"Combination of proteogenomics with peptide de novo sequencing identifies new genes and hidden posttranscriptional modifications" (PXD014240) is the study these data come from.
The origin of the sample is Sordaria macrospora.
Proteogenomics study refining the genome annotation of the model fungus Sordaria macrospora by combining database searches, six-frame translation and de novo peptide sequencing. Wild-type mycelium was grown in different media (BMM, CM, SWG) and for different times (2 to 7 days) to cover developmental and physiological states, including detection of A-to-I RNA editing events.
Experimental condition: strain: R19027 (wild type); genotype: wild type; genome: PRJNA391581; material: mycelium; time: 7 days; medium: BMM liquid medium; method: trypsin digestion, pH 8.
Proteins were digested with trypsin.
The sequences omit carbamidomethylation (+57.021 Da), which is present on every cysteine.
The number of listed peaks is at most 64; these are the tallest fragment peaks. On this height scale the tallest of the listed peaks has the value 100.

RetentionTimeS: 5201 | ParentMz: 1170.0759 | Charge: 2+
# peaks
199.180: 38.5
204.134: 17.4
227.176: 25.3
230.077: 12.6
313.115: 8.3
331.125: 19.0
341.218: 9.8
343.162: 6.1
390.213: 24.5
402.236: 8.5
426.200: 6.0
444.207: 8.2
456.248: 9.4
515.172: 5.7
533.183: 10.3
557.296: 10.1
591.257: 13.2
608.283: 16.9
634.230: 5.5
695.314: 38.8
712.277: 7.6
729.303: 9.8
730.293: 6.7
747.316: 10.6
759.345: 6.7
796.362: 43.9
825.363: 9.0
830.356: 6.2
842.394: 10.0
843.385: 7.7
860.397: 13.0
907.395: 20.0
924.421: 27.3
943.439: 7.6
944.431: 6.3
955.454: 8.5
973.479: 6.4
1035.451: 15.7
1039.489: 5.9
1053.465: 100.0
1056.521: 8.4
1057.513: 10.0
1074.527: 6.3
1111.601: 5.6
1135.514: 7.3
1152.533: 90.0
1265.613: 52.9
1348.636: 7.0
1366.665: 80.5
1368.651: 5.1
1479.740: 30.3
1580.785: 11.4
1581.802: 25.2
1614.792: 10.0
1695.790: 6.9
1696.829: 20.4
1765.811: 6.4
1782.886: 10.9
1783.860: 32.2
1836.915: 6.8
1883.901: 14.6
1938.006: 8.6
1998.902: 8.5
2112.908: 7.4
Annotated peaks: y2 204.13, y3 390.21, y4 608.28, y5 695.31, y6 796.36, y7 924.42, y8 1053.47, y9 1152.53, y10 1265.61, y11 1366.67, y12 1479.74, y13 1580.79, y16 1883.90, y17 1998.90, b2 227.18, b3 341.22, b4 456.25, b5 557.30, b7 759.35, b8 860.40, b9 973.48, b10 1074.53, y4-NH3 591.26, y7-NH3 907.40, y8-H2O 1035.45, y9-NH3 1135.51, y11-H2O 1348.64, y15-NH3 1765.81, b8-H2O 842.39, b10-H2O 1056.52, b10-NH3 1057.51, a2 199.18, internal-ND 230.08, internal-NDT-H2O 313.12, internal-NDT 331.13, internal-IND 343.16, internal-INDT 444.21
Proposed peptide: LINDTSDTLTLVEQTSW[Dioxidation]WGK (prob. 90%)
PTMs: dioxidation on W17 | Formula: C103H159N25O37 | Calculated mass: 2338.1329 Da | Precursor error: +1.9 ppm | Explained intensity: 76% | Bond coverage: 16 of 19 | From protein: Fruit body lectin homologue (tap1, Q50IV4) | Position in protein: 9-28 | Measured neutral mass: 2338.137 Da | Order not fixed by the main ion series: S6-D7, G19-K20